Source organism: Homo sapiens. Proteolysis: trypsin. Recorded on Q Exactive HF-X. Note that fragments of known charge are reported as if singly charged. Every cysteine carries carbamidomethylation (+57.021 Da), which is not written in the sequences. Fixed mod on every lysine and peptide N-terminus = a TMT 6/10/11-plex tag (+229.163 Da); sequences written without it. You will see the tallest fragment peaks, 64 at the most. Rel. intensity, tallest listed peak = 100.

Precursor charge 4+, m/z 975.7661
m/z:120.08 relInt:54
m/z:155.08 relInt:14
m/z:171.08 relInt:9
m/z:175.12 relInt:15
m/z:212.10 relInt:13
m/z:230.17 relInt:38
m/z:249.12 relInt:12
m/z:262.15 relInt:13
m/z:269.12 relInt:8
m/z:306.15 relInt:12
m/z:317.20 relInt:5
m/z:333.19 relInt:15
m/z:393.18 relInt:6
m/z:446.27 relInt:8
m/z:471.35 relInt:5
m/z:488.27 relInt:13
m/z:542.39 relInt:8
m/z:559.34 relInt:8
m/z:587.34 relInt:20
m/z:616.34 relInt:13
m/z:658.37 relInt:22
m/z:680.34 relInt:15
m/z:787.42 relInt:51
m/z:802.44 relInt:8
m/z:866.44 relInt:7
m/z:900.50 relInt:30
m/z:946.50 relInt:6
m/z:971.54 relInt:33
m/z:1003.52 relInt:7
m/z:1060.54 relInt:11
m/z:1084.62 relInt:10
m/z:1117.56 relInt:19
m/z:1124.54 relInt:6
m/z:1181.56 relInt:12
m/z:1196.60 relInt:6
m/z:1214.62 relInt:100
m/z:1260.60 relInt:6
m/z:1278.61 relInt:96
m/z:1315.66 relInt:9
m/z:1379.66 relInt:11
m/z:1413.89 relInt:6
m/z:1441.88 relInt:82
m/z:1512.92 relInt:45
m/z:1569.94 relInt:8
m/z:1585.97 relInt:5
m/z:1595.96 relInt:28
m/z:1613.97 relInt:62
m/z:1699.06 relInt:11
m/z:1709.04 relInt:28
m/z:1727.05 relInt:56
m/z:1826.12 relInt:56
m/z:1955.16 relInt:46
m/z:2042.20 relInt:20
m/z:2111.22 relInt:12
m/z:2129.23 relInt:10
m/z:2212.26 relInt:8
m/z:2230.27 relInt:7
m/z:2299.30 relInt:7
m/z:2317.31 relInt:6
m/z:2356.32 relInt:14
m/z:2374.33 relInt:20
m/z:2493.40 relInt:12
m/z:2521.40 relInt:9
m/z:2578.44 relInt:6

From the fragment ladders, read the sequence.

Precursor m/z = 975.7661, charge = 4+, neutral mass = 3899.035 Da.

y ladder as read from the C-terminus, with water plus a proton (19.018) as the base:
y1 175.12: +156.10 = R
y2 262.15: +87.03 = S
y3 333.19: +71.04 = A
y4 446.27: +113.08 = L/I
y6 680.34: +234.07 = perhaps M(+15.99) + S (order unknown)
y8 866.44: +186.10 = perhaps S + V (order unknown)
y ion 1124.54: +258.10 = maybe E + E
y ion 1181.56: +57.02 = G
y ion 1278.61: +97.05 = P
y ion 1379.66: +101.05 = T
The last y ion falls 2520.38 short of MH+, which corresponds to unidentified residues

b series, N-terminal end first, starting from the mass of a proton (1.007):
b1 317.20: +316.19 = S with the terminal +229.16
b3 488.27: +171.07 = perhaps G + N (order unknown)
b4 587.34: +99.07 = V
b5 658.37: +71.03 = A
b6 787.42: +129.05 = E
b7 900.50: +113.08 = L/I
b8 971.54: +71.04 = A
b9 1084.62: +113.08 = L/I
b10 1441.88: +357.26 = K(+229.16)
b11 1512.92: +71.04 = A
b12 1613.97: +101.05 = T
b13 1727.05: +113.08 = L/I
b14 1826.12: +99.07 = V
b15 1955.16: +129.04 = E
b16 2042.20: +87.04 = S
b17 2129.23: +87.03 = S
b18 2230.27: +101.04 = T
b19 2317.31: +87.04 = S
b20 2374.33: +57.02 = G
b21 2521.40: +147.07 = F

That gives S[171.07]VAELALKATLVESSTSGFTPG[258.10][186.10][234.07]LASR; these steps do not settle the rest. Mass does not tell L from I, so L stands for either.

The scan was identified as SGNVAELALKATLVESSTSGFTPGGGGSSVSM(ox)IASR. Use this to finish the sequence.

171.07 Da is GN, whose residues add up to 171.064.
258.10 Da is GGGS, whose residues add up to 258.096.
186.10 Da is SV, whose residues add up to 186.100.
234.07 Da is SM(ox), whose residues add up to 234.067.
Peptide mass: 3899.035 Da (calculated).

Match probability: 99%
Fragment annotation:
m/z 120.08: F immonium
m/z 155.08: internal PG
m/z 175.12: y1
m/z 212.10: internal PGG
m/z 230.17: intact tag
m/z 249.12: internal FT
m/z 262.15: y2
m/z 269.12: internal PGGG
m/z 306.15: internal GFT
m/z 317.20: b1
m/z 333.19: y3
m/z 393.18: internal TSGF
m/z 446.27: y4
m/z 471.35: internal LK
m/z 488.27: b3
m/z 542.39: internal ALK
m/z 559.34: a4
m/z 587.34: b4
m/z 616.34: y6-CH4SO
m/z 658.37: b5
m/z 680.34: y6
m/z 787.42: b6
m/z 802.44: y8-CH4SO
m/z 866.44: y8
m/z 900.50: b7
m/z 946.50: y10-CH4SO
m/z 971.54: b8
m/z 1003.52: y11-CH4SO
m/z 1060.54: y12-CH4SO
m/z 1084.62: b9
m/z 1117.56: y13-CH4SO
m/z 1124.54: y12
m/z 1181.56: y13
m/z 1214.62: y14-CH4SO
m/z 1260.60: y14-H2O
m/z 1278.61: y14
m/z 1315.66: y15-CH4SO
m/z 1379.66: y15
m/z 1413.89: a10
m/z 1441.88: b10
m/z 1512.92: b11
m/z 1585.97: a12
m/z 1595.96: b12-H2O
m/z 1613.97: b12
m/z 1699.06: a13
m/z 1709.04: b13-H2O
m/z 1727.05: b13
m/z 1826.12: b14
m/z 1955.16: b15
m/z 2042.20: b16
m/z 2111.22: b17-H2O
m/z 2129.23: b17
m/z 2212.26: b18-H2O
m/z 2230.27: b18
m/z 2299.30: b19-H2O
m/z 2317.31: b19
m/z 2356.32: b20-H2O
m/z 2374.33: b20
m/z 2493.40: a21
m/z 2521.40: b21